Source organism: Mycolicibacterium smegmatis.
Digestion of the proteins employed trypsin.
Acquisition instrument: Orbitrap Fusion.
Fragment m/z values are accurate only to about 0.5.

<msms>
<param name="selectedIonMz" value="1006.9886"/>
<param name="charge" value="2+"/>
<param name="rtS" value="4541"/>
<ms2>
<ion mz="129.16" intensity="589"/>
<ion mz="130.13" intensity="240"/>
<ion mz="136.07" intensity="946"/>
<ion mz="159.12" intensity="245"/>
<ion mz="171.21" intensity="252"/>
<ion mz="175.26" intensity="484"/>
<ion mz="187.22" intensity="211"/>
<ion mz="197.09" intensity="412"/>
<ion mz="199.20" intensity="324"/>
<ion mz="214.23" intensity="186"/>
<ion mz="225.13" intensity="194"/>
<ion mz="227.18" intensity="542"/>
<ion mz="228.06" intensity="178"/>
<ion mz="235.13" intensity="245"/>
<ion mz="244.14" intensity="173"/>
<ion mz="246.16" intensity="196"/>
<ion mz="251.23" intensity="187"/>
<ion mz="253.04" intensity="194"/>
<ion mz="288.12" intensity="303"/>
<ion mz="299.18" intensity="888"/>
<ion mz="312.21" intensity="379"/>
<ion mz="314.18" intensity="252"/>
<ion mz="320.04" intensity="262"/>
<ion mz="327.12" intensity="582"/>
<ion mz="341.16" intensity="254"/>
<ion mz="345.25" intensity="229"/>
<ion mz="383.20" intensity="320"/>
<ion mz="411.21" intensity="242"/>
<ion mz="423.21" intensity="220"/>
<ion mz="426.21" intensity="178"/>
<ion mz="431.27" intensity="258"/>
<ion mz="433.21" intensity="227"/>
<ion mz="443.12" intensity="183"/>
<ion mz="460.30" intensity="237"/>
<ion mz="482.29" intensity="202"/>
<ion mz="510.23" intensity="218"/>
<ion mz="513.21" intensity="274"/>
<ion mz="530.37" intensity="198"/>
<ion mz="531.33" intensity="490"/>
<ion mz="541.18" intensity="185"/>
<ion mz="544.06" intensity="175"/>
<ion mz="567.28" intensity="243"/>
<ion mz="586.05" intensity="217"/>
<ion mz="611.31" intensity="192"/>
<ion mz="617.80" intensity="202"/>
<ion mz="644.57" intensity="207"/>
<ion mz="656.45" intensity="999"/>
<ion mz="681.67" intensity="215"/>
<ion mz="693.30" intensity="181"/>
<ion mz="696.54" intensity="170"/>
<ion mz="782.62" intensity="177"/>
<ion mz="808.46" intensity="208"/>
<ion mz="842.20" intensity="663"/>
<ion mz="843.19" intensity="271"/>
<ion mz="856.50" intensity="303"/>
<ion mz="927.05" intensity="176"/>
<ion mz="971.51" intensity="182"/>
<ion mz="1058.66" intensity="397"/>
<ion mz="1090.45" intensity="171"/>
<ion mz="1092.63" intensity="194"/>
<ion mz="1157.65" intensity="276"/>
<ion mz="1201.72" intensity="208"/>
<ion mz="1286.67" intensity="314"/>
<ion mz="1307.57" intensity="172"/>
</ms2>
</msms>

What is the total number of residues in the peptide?
18 residues in total.

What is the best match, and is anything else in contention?
YYADTIEVSDAEPVDVVK
Reliability: 0.99

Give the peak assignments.
129.16	y1-H2O
246.16	y2
299.18	a2
327.12	b2
345.25	y3
460.30	y4
513.21	b4
656.45	y6
808.46	y15++
856.50	y8
971.51	y9
1058.66	y10
1157.65	y11
1286.67	y12